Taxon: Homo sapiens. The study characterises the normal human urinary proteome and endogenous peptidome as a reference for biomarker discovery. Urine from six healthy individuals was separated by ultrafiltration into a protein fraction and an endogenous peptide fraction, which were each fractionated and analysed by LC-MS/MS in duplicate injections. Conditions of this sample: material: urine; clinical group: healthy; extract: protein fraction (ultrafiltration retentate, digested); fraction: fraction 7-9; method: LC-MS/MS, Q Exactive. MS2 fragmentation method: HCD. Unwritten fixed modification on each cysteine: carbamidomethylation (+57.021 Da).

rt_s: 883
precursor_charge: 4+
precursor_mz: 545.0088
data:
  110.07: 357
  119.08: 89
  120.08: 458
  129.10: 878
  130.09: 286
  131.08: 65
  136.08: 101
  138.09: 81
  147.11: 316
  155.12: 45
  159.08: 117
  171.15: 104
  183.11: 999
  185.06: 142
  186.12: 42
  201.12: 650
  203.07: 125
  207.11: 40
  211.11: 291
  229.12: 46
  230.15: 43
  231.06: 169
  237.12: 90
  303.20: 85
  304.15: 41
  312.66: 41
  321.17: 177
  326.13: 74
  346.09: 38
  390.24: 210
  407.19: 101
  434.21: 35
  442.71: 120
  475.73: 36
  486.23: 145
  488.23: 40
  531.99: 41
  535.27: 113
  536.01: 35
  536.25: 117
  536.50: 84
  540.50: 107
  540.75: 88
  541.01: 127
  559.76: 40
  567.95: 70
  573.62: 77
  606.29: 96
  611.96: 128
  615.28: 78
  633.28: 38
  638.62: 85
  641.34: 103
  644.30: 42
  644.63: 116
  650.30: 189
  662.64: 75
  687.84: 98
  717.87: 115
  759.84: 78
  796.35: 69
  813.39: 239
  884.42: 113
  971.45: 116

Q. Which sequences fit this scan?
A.
  EVDDDTKKQFSAGDNHSGVK - 99%

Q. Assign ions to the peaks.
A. 147.11 is y1, 303.20 is y3, 390.24 is y4, 641.34 is y6, 321.17 is y6++, 813.39 is y8, 407.19 is y8++, 884.42 is y9, 442.71 is y9++, 971.45 is y10, 486.23 is y10++, 559.76 is y11++, 687.84 is y13++, 535.27 is y15+++, 573.62 is y16+++, 611.96 is y17+++, 650.30 is y18+++, 229.12 is b2, 129.10 is y1-H2O, 130.09 is y1-NH3, 312.66 is y6-NH3++, 796.35 is y8-NH3, 434.21 is y9-NH3++, 615.28 is y12-NH3++, 211.11 is b2-H2O, 326.13 is b3-H2O, 759.84 is b14-H2O++, 201.12 is a2, 540.50 is parent-H2O++++, 540.75 is parent-NH3++++, 131.08 is int. SA-CO, 159.08 is int. SA, 203.07 is int. DD-CO, 230.15 is int. TK, 231.06 is int. DD, 346.09 is int. DDD, 110.07 is Imm-H, 120.08 is Imm-F, 541.01 is parent-NH3++++ isotope

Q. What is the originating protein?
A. Sushi domain-containing protein 5 (SUSD5, O60279), residues 309 to 328.